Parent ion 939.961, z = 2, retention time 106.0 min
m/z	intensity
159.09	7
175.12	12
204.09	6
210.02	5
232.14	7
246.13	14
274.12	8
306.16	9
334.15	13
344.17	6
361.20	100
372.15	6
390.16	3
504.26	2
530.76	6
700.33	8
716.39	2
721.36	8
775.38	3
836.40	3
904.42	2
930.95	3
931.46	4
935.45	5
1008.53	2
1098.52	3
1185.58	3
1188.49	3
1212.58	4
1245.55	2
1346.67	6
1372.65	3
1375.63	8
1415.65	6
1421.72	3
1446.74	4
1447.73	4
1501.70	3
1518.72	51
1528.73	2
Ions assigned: y1 +R 175.12; y2 +W 361.20; y6 775.38; y8^2+ +RE 530.76; b2 +FW 334.15; b4 +IG 504.26; b11 1346.67; b13 +GD 1518.72; y2-17 344.17; y10-17 1245.55; y12-17 1415.65; y13-17 1528.73; b13-17 1501.70; a2 306.16; parent-18^2+ 930.95; parent-17^2+ 931.46; imm(W) 159.09
Likeliest peptide: FWIGLSDRELEGDWR
Confidence: very strong
Modifications: none
Elemental formula: C86H123N23O25
Theoretical neutral mass: 1877.9060 Da
Share of listed intensity explained: 68%
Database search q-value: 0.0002
Neutral mass: 1877.907 Da
Cleavage: one end was not made by the enzyme

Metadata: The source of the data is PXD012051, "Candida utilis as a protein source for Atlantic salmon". Species: Salmo salar. Experimental condition: material: blood plasma. Proteolytic enzyme: trypsin. Run on Q Exactive.